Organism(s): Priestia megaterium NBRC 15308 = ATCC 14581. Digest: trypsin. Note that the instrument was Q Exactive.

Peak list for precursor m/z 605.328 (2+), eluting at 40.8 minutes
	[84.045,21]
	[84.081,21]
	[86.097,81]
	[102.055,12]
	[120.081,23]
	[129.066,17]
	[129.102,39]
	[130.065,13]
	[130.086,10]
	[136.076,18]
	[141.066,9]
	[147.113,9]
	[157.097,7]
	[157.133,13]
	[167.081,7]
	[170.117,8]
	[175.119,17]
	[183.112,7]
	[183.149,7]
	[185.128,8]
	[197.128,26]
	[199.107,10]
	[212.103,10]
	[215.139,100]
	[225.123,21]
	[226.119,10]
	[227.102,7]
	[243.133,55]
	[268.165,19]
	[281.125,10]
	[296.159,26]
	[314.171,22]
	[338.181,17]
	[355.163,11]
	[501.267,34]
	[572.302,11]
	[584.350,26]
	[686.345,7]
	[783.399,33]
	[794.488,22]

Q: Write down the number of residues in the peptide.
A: A total of 11 residues.

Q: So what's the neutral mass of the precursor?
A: With 1.00728 as the proton mass, (m/z − 1.00728) × 2 = 1208.641 Da.

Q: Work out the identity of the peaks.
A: y1 at 147.113 | y4 at 501.267 | y5 at 572.302 | y6 at 686.345 | y7 at 783.399 | b2 at 243.133 | b3 at 314.171 | y1-H2O at 129.102 | y1-NH3 at 130.086 | b2-H2O at 225.123 | b3-H2O at 296.159 | a1 at 102.055 | a2 at 215.139 | int(LA-CO) at 157.133 | int(LA) at 185.128 | int(PN) at 212.103 | int(PQ) at 226.119 | int(PQE) at 355.163 | immonium E-H2O at 84.045 | immonium K-NH3 at 84.081 | immonium L/I at 86.097

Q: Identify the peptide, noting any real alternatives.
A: ELALPNAPQEK
Assignment confidence: 99%

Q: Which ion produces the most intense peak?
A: The peak at m/z 215.139 belongs to a2, i.e. the first 2 residues (EL), charge 1+, minus CO.

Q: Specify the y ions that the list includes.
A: y1, y4, y5, y6 and y7.